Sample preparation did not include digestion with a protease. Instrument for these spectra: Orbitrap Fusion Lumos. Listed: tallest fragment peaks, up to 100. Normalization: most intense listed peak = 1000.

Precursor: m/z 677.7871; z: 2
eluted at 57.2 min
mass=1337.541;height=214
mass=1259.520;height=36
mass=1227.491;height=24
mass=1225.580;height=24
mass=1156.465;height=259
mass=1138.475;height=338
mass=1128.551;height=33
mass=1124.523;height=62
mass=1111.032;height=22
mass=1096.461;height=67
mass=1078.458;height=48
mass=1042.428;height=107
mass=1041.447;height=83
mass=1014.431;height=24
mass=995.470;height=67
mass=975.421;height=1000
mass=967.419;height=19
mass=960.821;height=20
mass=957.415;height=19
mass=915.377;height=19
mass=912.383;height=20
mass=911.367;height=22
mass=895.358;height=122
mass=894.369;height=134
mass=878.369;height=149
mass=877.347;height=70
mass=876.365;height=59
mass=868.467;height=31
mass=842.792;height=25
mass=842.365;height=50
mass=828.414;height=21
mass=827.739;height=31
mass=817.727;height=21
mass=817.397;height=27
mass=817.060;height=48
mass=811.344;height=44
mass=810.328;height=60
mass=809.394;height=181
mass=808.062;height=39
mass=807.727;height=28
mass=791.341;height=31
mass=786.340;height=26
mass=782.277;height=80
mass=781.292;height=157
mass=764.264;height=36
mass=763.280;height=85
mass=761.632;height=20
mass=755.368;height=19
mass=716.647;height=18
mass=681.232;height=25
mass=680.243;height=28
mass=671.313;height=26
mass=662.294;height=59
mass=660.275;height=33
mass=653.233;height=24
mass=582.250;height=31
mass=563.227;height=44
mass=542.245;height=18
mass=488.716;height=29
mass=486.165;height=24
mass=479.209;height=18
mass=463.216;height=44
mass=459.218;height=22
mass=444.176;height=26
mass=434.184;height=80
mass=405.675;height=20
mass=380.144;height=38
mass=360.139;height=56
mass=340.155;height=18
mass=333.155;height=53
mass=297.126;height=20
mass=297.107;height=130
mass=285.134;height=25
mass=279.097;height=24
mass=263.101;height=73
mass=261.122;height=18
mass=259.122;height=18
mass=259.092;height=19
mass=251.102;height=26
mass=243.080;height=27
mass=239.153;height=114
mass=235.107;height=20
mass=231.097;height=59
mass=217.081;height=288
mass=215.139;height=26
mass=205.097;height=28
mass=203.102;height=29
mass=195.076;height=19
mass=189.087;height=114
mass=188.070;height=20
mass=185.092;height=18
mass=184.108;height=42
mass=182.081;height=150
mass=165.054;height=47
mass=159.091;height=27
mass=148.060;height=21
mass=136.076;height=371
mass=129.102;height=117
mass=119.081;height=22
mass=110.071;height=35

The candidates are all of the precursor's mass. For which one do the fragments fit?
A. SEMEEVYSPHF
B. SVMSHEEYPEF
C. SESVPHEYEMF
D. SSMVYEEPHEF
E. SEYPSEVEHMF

Candidate E, SEYPSEVEHMF. b and y ions matched in the spectrum: 2 for A, 1 for B, 3 for C, 0 for D and 10 for E.

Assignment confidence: almost certain
Peak annotations: y8 at 975.421, immonium Y at 136.076, y9 at 1138.475, b2 at 217.081, y7 at 878.369, a2 at 189.087, y3 at 434.184, y5 at 662.294, y4 at 563.227, b3 at 380.144, immonium H at 110.071, y6 at 791.341, y2 at 297.126, y8-H2O at 957.415, y8-H2O++ at 479.209, int PSEVE at 542.245